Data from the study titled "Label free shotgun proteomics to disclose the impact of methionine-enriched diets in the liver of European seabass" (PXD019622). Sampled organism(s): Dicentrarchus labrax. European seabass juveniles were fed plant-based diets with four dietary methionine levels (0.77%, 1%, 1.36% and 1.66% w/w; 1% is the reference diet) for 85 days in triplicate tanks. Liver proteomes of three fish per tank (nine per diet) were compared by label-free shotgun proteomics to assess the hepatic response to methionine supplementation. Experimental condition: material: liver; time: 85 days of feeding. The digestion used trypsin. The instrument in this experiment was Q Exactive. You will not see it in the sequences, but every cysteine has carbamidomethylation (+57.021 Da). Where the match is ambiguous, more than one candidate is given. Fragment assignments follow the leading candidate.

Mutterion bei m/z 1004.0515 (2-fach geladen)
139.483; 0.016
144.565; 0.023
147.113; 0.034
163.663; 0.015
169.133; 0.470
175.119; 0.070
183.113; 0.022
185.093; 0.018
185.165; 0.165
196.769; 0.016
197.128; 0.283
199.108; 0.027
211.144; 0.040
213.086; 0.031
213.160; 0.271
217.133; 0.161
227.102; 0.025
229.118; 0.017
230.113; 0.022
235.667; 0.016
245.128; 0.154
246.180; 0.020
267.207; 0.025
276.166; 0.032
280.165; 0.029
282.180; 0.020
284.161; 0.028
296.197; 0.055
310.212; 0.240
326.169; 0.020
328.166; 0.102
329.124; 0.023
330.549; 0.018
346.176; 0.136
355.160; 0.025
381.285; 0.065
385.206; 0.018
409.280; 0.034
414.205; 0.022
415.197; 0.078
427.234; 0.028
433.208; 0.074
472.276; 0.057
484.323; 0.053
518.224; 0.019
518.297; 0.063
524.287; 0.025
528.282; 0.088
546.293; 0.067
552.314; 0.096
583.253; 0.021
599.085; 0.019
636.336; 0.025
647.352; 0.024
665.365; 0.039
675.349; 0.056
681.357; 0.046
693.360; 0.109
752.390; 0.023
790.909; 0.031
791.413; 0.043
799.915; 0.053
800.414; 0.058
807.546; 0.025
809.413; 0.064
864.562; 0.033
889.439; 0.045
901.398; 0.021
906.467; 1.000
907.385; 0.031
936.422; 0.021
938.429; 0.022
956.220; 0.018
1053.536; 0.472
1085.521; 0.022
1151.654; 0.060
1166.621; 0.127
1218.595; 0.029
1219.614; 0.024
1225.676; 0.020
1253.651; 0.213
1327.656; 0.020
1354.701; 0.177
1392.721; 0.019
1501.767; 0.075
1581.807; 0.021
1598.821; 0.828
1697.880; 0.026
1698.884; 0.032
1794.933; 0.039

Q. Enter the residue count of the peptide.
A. 18 residues long.

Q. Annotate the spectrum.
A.
| m/z | ion |
|---|---|
| 175.119 | y1 |
| 276.166 | y2 |
| 552.314 | y4 |
| 681.357 | y5 |
| 752.390 | y6 |
| 809.413 | y7 |
| 906.467 | y8 |
| 1053.536 | y9 |
| 1166.621 | y10 |
| 1253.651 | y11 |
| 1354.701 | y12 |
| 1501.767 | y13 |
| 1598.821 | y14 |
| 799.915 | y14 2+ |
| 1697.880 | y15 |
| 1794.933 | y16 |
| 213.160 | b2 |
| 310.212 | b3 |
| 409.280 | b4 |
| 889.439 | y8-NH3 |
| 1581.807 | y14-NH3 |
| 790.909 | y14-H2O 2+ |
| 185.165 | a2 |
| 381.285 | a4 |
| 169.133 | internal PV-CO |
| 197.128 | internal PV |
| 211.144 | internal LP |
| 217.133 | internal PF-CO |
| 245.128 | internal PF |
| 328.166 | internal PFT-H2O |
| 346.176 | internal PFT |
| 355.160 | internal PGAE |
| 433.208 | internal PFTS |
| 518.224 | internal PGAEY |
| 546.293 | internal PFTSL |
| 693.360 | internal PFTSLF |
| 791.413 | y14-H2O 2+ 13C |
| 800.414 | y14 2+ 13C |
| 1698.884 | y15 13C |

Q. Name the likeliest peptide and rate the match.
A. VLPVPFTSLFPGAEYITR - 0.99

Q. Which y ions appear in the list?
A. y1, y2, y4, y5, y6, y7, y8, y9, y10, y11, y12, y13, y14, y15 and y16.

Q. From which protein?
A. dipeptidyl-peptidase IV (LOC127350221, A0A8C4NW34), residues 388 to 405.

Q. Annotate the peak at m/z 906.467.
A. m/z 906.467 is due to y8, that is, the last 8 residues (PGAEYITR), charge 1+.

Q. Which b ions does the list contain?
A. b2, b3 and b4.